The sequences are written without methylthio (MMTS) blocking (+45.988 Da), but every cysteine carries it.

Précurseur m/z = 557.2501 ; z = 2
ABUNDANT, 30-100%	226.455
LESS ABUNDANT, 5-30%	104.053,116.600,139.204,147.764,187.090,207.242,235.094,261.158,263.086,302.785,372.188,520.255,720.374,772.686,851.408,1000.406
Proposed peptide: LCMSLMQNK, confident
Elemental formula: C44H80N12O13S4; Mass error: +0.5 ppm; Matched intensity: 45%; Bonds covered: 5 of 8; Protein: 26S proteasome non-ATPase regulatory subunit 1 (PSMD1, Q99460); Protein positions: 183-191; Measured neutral mass: 1112.486 Da; Stretches of unproven order: S4-L5, M6-Q7, N8-K9
Interpreted peaks:
261.158	y2
520.255	y4
720.374	y6
851.408	y7
1000.406	y8
263.086	b2
372.188	y3-NH3
235.094	a2
104.053	imm M

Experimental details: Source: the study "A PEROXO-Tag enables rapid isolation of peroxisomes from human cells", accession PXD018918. The sample derives from Homo sapiens. The study introduces a peroxisome-targeted 3XHA epitope tag (PEROXO-Tag) and an anti-HA immunoprecipitation workflow for rapid isolation of peroxisomes from HEK293T cells, characterised by proteomics. Digested with trypsin. The spectra were recorded on Q Exactive HF-X.